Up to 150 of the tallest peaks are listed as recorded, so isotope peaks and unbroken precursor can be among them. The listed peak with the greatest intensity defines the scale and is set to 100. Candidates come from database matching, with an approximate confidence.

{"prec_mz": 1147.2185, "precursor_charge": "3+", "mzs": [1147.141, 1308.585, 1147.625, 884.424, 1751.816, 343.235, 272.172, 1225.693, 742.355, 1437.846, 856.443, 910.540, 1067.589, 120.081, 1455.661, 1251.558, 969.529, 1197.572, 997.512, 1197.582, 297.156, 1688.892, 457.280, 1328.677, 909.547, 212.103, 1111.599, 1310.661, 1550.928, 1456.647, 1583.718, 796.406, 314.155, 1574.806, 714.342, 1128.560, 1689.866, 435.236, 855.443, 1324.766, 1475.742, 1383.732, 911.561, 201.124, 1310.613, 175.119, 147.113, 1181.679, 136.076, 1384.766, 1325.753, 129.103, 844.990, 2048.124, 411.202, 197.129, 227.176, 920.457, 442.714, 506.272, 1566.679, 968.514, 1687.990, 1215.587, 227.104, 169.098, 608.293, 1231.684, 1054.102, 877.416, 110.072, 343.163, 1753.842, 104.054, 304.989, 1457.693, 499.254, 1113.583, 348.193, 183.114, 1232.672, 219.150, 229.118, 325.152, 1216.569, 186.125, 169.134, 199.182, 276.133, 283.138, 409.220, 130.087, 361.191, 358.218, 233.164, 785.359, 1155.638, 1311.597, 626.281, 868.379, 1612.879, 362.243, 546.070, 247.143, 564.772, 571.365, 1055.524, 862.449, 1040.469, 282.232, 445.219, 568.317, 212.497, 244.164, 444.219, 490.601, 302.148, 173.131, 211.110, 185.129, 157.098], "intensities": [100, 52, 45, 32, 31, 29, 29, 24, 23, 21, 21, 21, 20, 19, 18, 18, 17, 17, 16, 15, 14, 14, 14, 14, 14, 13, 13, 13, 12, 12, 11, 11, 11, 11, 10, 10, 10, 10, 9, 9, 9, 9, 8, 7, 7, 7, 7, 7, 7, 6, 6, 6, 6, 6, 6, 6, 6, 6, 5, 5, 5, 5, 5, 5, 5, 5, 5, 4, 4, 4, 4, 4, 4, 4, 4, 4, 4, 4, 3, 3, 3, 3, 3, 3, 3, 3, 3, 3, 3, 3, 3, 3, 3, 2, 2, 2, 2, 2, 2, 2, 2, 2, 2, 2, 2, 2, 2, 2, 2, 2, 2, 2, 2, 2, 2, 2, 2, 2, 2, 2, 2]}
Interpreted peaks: 175.119 y1 +R | 272.172 y2 +P | 435.236 y3 +Y | 506.272 y4 +A | 796.406 y6 +FE(+14.02) | 1040.469 y8 +ED | 1251.558 y10 +PN | 626.281 y10^2 | 1308.585 y11 +G | 1455.661 y12 +F | 1583.718 y13 +Q | 1751.816 y15 +PA | 785.359 b7 | 884.424 b8 +V | 442.714 b8^2 | 997.512 b9 +I | 499.254 b9^2 | 1128.560 b10 +M | 564.772 b10^2 | 1215.587 b11 +S | 608.293 b11^2 | 1328.677 b12 +I | 1475.742 b13 +F | 1574.806 b14 +V | 1566.679 y13-17 | 1197.572 b11-18 | 1310.661 b12-18 | 1457.693 b13-18 | 920.457 b17-17^2 | 169.098 internal PA | 173.131 internal SI-28 | 183.114 internal SI-18 | 201.124 internal SI | 212.103 internal NP | 219.150 internal FV-28 | 247.143 internal FV | 276.133 internal QF | 297.156 internal PAQ | 348.193 internal SIF | 361.191 internal FVN | 411.202 internal NPAQ | 104.054 immonium M | 120.081 immonium F | 136.076 immonium Y
Candidate: ARQENDAVIMSIFVNPAQFGPNEDFE(+14.02)AYPR (very likely, 85%); or another sequence or form (long shot, 15%)
Modified residues: methylation on E26
Calculated monoisotopic mass: 3438.6303 Da
Precursor mass error: +1.0 ppm
Cleavages seen: 19 of 29
Protein match: Pantothenate synthetase (panC, P52998)
Location: 44-73
Species: Bacillus subtilis
Residues the ladder does not order: A1-A7, P16-A17, P21-N22, E23-D24, F25-E26

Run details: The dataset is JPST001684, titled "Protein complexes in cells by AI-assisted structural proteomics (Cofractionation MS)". Origin (species): Bacillus subtilis subsp. subtilis str. 168. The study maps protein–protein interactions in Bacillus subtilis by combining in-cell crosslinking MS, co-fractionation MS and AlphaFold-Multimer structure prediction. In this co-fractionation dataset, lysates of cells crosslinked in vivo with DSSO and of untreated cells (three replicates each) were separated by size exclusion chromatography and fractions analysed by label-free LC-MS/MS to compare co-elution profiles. The sample: strain: 168. The digesting enzyme was trypsin. Acquired on Q Exactive.